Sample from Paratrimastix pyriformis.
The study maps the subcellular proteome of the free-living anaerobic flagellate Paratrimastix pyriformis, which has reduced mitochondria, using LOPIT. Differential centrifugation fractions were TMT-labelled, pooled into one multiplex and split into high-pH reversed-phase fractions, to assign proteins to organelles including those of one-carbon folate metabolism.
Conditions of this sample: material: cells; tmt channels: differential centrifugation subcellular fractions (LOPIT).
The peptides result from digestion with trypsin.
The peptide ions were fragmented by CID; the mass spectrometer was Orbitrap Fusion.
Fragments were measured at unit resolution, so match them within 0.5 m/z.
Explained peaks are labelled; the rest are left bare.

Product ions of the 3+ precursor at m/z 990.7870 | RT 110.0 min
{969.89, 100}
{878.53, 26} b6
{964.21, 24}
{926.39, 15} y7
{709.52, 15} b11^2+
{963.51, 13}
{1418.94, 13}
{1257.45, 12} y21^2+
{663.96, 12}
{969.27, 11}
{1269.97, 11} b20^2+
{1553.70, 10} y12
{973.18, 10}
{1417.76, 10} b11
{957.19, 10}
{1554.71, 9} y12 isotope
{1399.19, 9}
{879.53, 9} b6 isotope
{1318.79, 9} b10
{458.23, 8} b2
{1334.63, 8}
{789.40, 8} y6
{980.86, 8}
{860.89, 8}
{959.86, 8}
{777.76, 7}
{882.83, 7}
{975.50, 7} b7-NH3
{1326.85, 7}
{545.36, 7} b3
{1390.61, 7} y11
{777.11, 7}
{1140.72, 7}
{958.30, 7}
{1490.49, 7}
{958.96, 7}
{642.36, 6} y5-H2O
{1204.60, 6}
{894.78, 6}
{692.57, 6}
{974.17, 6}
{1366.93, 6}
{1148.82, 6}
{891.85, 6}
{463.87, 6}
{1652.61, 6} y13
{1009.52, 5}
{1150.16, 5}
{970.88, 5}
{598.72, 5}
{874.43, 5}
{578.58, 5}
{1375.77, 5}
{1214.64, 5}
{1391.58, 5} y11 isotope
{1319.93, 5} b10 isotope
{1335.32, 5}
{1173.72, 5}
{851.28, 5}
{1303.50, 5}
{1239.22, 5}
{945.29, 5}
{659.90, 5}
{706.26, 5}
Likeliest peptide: (tmt)-IDSFGENPTQVYGEM(ox)MHEQVEER
Est. probability: 0.65
Other contenders: (tmt)-IDSFGENPTQVYGEMM(ox)HEQVEER (0.30)
Positional isomers that this scan does not fully resolve.
Protein: Nucleolar protein 56 (PAPYR_10545, A0ABQ8UBD6) | Measured neutral mass: 2969.339 Da